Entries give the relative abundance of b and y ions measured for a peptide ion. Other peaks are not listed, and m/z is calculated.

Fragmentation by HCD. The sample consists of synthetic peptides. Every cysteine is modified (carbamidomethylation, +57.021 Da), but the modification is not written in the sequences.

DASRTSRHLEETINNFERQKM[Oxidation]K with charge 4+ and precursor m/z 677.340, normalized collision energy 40
[147.113,1.00] "y1", [187.071,0.25] "b2", [294.148,0.25] "y2", [385.195,0.07] "b10+++", [387.696,0.28] "b7++", [428.209,0.06] "b11+++"
[430.204,0.14] "b4", [456.226,0.26] "b8++", [461.892,0.07] "b12+++", [512.768,0.11] "b9++", [577.289,0.43] "b10++", [599.305,0.07] "y14+++"
[618.284,0.08] "b6", [641.810,0.61] "b11++", [692.334,0.58] "b12++", [719.686,0.13] "b18+++", [748.876,0.24] "b13++", [762.372,0.15] "b19+++"
[774.385,0.15] "b7", [805.070,0.33] "b20+++", [805.898,0.39] "b14++", [862.919,0.21] "b15++"

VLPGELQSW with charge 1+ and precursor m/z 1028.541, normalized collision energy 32
[205.097,0.08] "y1", [213.160,0.04] "b2", [292.129,0.08] "y2", [420.188,0.07] "y3", [496.277,0.09] "b5", [533.272,0.03] "y4"
[609.361,0.04] "b6", [737.419,0.03] "b7", [816.389,1.00] "y7", [929.473,0.04] "y8"

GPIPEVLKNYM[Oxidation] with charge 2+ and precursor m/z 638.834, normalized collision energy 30
[155.081,0.87] "b2", [166.053,0.06] "y1", [268.166,0.19] "b3", [329.117,0.03] "y2", [443.159,0.03] "y3", [505.255,1.00] "y8++"
[561.797,0.02] "y9++", [571.254,0.13] "y4", [684.339,0.17] "y5", [783.407,0.21] "y6", [912.450,0.10] "y7", [1009.502,0.71] "y8"
[1122.586,0.03] "y9"

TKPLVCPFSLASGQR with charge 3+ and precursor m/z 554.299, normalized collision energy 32
[175.119,0.09] "y1", [230.150,0.24] "b2", [350.197,0.08] "b6++", [360.199,0.21] "y3", [398.723,0.02] "b7++", [440.287,0.02] "b4"
[447.231,0.71] "y4", [472.257,0.01] "b8++", [481.756,0.08] "y9++", [515.773,0.04] "b9++", [518.268,1.00] "y5", [539.355,0.08] "b5"
[561.772,0.08] "y10++", [631.352,0.44] "y6", [699.386,0.26] "b6", [716.374,0.08] "y13++", [718.384,0.93] "y7", [865.453,0.14] "y8"
[943.507,0.05] "b8", [962.505,0.39] "y9", [1030.539,0.10] "b9", [1122.536,0.06] "y10", [1221.604,0.04] "y11", [1334.688,0.01] "y12"

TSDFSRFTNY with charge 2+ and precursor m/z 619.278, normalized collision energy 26
[182.081,0.31] "y1", [189.087,0.57] "b2", [296.124,0.30] "y2", [304.114,0.36] "b3", [397.172,0.07] "y3", [421.196,0.02] "b7++"
[451.182,0.05] "b4", [467.725,0.02] "y7++", [471.719,0.05] "b8++", [525.238,0.02] "y8++", [528.741,0.15] "b9++", [538.214,0.02] "b5"
[544.240,0.04] "y4", [568.754,0.03] "y9++", [694.315,0.15] "b6", [700.341,0.13] "y5", [787.373,0.54] "y6", [841.384,0.18] "b7"
[934.442,0.48] "y7", [942.432,0.44] "b8", [1049.469,1.00] "y8", [1056.474,0.33] "b9", [1136.501,0.17] "y9"

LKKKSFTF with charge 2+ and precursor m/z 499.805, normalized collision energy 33
[166.086,0.34] "y1", [242.186,0.15] "b2", [267.134,0.28] "y2", [370.281,0.04] "b3", [417.266,0.29] "b7++", [443.263,0.36] "y7++"
[629.329,0.18] "y5", [732.477,0.10] "b6", [757.424,1.00] "y6", [833.524,0.09] "b7", [885.519,0.23] "y7"

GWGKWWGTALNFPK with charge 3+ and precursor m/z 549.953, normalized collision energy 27
[147.113,0.03] "y1", [244.108,0.53] "b2", [244.166,0.20] "y2", [309.684,0.02] "y5++", [345.203,0.02] "y6++", [391.234,0.07] "y3"
[395.727,0.04] "y7++", [401.195,0.02] "b6++", [429.224,0.03] "b4", [429.706,0.01] "b7++", [480.230,0.03] "b8++", [505.277,0.20] "y4"
[610.317,0.04] "y10++", [615.304,0.07] "b5", [618.361,0.34] "y5", [674.364,0.04] "y11++", [689.398,0.36] "y6", [702.875,1.00] "y12++"
[790.446,0.17] "y7", [801.383,0.05] "b6", [847.467,0.30] "y8", [858.405,0.07] "b7", [959.452,0.03] "b8", [1030.489,0.02] "b9"
[1033.547,0.14] "y9", [1143.573,0.02] "b10", [1219.626,0.09] "y10"

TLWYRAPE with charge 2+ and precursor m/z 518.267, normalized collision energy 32
[215.139,0.11] "b2", [245.113,0.08] "y2", [316.150,0.02] "y3", [401.218,0.02] "b3", [411.201,0.03] "y6++", [472.251,0.07] "y4"
[635.315,0.38] "y5", [720.383,0.03] "b5", [791.420,0.03] "b6", [821.394,1.00] "y6", [934.478,0.03] "y7"

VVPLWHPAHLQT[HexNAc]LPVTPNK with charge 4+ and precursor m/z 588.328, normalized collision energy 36
[147.113,0.10] "y1", [199.144,0.35] "b2", [261.156,0.16] "y2", [296.197,0.02] "b3", [328.192,0.11] "y6++", [358.208,1.00] "y3"
[459.256,0.30] "y4", [558.325,0.05] "y5", [639.859,0.02] "b11++", [655.377,0.76] "y6", [1045.575,0.02] "b17++", [1076.581,0.01] "y17++"
[1278.711,0.02] "b11"

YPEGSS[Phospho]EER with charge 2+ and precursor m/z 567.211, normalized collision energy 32
[175.119,0.10] "y1", [261.123,0.18] "b2", [304.162,0.13] "y2", [390.166,0.08] "b3", [433.204,0.07] "y3", [447.187,0.02] "b4"
[485.679,1.00] "y8++", [600.203,0.01] "y4", [744.256,0.23] "y6", [970.351,0.11] "y8"

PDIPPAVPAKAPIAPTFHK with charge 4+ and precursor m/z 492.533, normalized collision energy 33
[147.113,0.11] "y1", [213.087,0.29] "b2", [284.172,0.18] "y2", [315.174,0.28] "y5++", [326.171,0.19] "b3", [350.692,0.04] "y6++"
[423.224,0.42] "b4", [426.584,0.06] "y12+++", [431.240,0.12] "y3", [455.761,0.12] "y8++", [491.279,0.02] "y9++", [529.306,0.08] "b11++"
[532.288,0.13] "y4", [555.327,0.07] "y10++", [590.846,0.04] "y11++", [591.314,1.00] "b6", [629.341,0.76] "y5", [639.372,0.30] "y12++"
[690.382,0.19] "b7", [700.378,0.25] "y6", [813.462,0.05] "y7", [821.477,0.01] "y16++", [910.515,0.75] "y8", [981.552,0.25] "y9"
[1109.647,0.02] "y10"

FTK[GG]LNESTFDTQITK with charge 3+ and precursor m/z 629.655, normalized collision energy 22
[147.113,0.12] "y1", [248.160,0.17] "y2", [249.123,0.21] "b2", [359.698,0.02] "b5++", [361.245,0.06] "y3", [424.219,0.20] "b6++"
[426.727,0.28] "y7++", [467.735,0.19] "b7++", [477.251,0.17] "y8++", [489.303,0.06] "y4", [491.261,0.08] "b3", [518.259,0.10] "b8++"
[520.767,0.07] "y9++", [590.351,0.28] "y5", [591.793,0.03] "b9++", [604.345,0.11] "b4", [642.309,0.03] "y11++", [649.307,0.08] "b10++"
[698.851,0.03] "y12++", [699.830,0.03] "b11++", [705.378,0.89] "y6", [718.388,0.10] "b5", [763.860,0.04] "b12++", [819.920,0.35] "y13++"
[847.431,0.20] "b6", [852.446,1.00] "y7", [870.444,0.19] "y14++", [870.926,0.14] "b14++", [934.463,0.12] "b7", [953.494,0.47] "y8"
[1035.510,0.12] "b8", [1040.526,0.22] "y9", [1169.568,0.02] "y10"

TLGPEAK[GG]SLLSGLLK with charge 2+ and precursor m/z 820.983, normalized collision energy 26
[147.113,0.03] "y1", [215.139,0.03] "b2", [260.197,0.04] "y2", [272.160,0.01] "b3", [373.281,0.01] "y3", [430.302,0.04] "y4"
[498.256,0.02] "b5", [517.334,0.07] "y5", [569.293,0.02] "b6", [572.358,0.01] "y10++", [630.419,0.04] "y6", [685.406,0.32] "y12++"
[691.388,0.02] "b13++", [713.917,1.00] "y13++", [743.503,0.03] "y7", [747.930,0.01] "b14++", [770.459,0.07] "y14++", [811.431,0.07] "b7"
[830.535,0.13] "y8", [1011.547,0.02] "b9", [1072.672,0.09] "y9", [1124.631,0.04] "b10", [1143.710,0.07] "y10", [1211.663,0.02] "b11"
[1268.684,0.01] "b12", [1272.752,0.02] "y11", [1369.805,0.03] "y12", [1381.769,0.03] "b13", [1426.826,0.07] "y13", [1494.853,0.01] "b14"